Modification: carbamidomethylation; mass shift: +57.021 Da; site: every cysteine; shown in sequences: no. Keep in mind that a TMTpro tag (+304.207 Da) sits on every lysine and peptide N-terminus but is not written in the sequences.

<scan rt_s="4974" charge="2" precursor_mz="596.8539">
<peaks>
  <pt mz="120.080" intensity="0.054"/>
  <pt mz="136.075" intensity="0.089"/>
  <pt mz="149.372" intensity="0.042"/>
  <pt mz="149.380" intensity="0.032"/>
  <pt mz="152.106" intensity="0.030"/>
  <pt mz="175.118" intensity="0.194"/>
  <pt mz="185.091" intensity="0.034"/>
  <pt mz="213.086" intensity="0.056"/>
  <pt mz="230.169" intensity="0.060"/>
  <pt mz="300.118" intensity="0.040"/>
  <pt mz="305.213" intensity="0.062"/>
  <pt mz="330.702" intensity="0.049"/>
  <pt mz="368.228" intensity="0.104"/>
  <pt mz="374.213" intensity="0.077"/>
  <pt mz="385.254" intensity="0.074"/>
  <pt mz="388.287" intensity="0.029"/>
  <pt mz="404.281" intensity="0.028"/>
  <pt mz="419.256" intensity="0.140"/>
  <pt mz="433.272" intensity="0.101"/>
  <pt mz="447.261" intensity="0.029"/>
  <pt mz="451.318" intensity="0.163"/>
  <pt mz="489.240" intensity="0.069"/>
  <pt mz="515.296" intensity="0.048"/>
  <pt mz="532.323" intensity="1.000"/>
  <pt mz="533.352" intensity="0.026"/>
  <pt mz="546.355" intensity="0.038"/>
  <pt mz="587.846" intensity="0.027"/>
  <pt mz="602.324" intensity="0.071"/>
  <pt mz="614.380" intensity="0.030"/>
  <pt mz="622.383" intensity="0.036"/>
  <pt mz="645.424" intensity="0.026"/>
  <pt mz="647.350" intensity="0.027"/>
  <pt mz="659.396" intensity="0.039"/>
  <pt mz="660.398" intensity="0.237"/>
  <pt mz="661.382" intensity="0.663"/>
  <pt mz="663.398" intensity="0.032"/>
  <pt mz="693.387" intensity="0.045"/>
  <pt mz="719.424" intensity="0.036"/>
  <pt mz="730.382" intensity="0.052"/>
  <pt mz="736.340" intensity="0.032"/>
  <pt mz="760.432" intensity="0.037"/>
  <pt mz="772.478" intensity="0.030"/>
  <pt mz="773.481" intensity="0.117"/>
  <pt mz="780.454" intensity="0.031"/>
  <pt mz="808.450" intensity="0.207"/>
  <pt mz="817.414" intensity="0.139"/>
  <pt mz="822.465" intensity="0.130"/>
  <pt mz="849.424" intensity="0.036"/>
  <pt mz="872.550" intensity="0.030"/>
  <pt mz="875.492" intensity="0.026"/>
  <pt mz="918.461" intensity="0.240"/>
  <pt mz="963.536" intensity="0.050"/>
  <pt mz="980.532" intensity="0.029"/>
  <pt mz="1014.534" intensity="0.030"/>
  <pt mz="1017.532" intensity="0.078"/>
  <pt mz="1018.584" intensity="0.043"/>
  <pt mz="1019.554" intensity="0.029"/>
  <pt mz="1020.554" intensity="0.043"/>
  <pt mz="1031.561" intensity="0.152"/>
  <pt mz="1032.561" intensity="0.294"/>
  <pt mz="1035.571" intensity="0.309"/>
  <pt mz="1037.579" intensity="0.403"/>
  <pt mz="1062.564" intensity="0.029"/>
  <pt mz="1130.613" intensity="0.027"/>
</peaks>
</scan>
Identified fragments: 175.118 -> y1, 385.254 -> y3, 532.323 -> y4, 647.350 -> y5, 760.432 -> y6, 433.272 -> b1, 546.355 -> b2, 661.382 -> b3, 808.450 -> b4, 1018.584 -> b6, 368.228 -> y3-NH3, 515.296 -> y4-NH3, 780.454 -> a4, 587.846 -> precursor-H2O++, 120.080 -> immonium F, 305.213 -> intact tag
First choice: QIDFPLR, probability 0.95
Modified residues: only the fixed ones | Calculated monoisotopic mass: 1191.6936 Da | Share of listed intensity explained: 41% | Backbone bonds with an ion: 5 of 6 | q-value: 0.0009 | Protein: Insulin-like growth factor 2 mRNA-binding protein 2 (IGF2BP2, Q9Y6M1) | Position in protein: 191-197 | Observed mass: 1191.693 Da | Order not shown by the fragments: P5-L6

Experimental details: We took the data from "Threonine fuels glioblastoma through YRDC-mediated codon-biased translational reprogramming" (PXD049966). Species: Homo sapiens. Conditions of this sample: strain: GSC456; material: glioblastoma stem cells; health: glioblastoma; fraction: 04. For digestion, trypsin was used. Fragmentation by HCD; spectra measured on Orbitrap Fusion Lumos.